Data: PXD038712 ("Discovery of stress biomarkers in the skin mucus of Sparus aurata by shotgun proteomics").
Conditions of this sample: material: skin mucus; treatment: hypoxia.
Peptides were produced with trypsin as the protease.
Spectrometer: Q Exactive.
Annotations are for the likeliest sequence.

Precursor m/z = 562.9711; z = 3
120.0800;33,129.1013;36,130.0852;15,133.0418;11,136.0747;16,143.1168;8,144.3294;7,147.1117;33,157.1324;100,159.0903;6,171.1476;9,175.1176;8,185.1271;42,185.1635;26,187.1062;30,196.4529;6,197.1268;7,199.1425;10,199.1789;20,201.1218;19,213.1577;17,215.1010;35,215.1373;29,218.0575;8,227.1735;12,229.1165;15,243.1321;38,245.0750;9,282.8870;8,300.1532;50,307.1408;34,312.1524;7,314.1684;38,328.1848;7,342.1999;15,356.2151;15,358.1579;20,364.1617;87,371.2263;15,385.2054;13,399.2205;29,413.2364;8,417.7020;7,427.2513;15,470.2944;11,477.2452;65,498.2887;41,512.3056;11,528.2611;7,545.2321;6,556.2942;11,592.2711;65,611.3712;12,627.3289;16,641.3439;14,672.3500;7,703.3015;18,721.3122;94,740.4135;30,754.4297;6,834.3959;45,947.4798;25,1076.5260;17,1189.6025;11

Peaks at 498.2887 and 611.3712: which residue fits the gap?
The peaks are 113.0825 apart, matching leucine or isoleucine (L/I) with residue mass 113.0841.

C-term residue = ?
Lysine, symbol K.

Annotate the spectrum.
147.1117: y1 | 307.1408: y2 | 364.1617: y3 | 477.2452: y4 | 592.2711: y5 | 721.3122: y6 | 834.3959: y7 | 417.7020: y7²⁺ | 947.4798: y8 | 1076.5260: y9 | 1189.6025: y10 | 185.1271: b2 | 300.1532: b3 | 399.2205: b4 | 498.2887: b5 | 611.3712: b6 | 740.4135: b7 | 129.1013: y1-H2O | 130.0852: y1-NH3 | 703.3015: y6-H2O | 157.1324: a2 | 371.2263: a4 | 470.2944: a5 | 171.1476: internal VV-CO | 185.1635: internal VI-CO | 187.1062: internal DV-CO | 199.1425: internal VV | 199.1789: internal LL-CO | 201.1218: internal LD-CO | 213.1577: internal VI | 215.1010: internal DV | 215.1373: internal IE-CO | 218.0575: internal GC[+57.0215] | 227.1735: internal LL | 229.1165: internal LD | 243.1321: internal IE | 245.0750: internal ED | 314.1684: internal DVV | 328.1848: internal LDV | 342.1999: internal VIE | 356.2151: internal IEL | 358.1579: internal LED | 427.2513: internal LDVV | 133.0418: Imm-C(cam)

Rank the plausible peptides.
ALDVVIELLEDIGC[+57.0215]K - 0.99

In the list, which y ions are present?
y1, y2, y3, y4, y5, y6, y7, y8, y9 and y10.